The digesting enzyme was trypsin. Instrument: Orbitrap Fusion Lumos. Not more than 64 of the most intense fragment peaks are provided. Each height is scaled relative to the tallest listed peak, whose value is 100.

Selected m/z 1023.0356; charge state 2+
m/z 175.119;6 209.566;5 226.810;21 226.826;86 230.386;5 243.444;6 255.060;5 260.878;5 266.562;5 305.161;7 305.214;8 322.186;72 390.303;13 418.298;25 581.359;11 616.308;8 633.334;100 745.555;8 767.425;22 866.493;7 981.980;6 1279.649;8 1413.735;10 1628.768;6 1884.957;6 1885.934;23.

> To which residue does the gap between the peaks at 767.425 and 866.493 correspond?
Peak-to-peak difference 99.068; matches valine (V), residue mass 99.068.

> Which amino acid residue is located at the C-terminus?
The residue is arginine (R).

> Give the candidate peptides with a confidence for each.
{"[TMTpro]-IYADVNGFLDPVDFR": "confident, 99%"}

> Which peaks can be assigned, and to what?
y1 (175.12), y2-NH3 (305.16), whole tag (305.21), y2 (322.19), a1 (390.30), b1 (418.30), b2 (581.36), y5-NH3 (616.31), y5 (633.33), b4 (767.43), b5 (866.49)

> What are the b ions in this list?
b1, b2, b4 and b5.

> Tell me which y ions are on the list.
y1, y2 and y5.

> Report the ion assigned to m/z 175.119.
It is y1 at m/z 175.119: the last residue (R), charge 1+.

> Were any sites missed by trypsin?
It has none.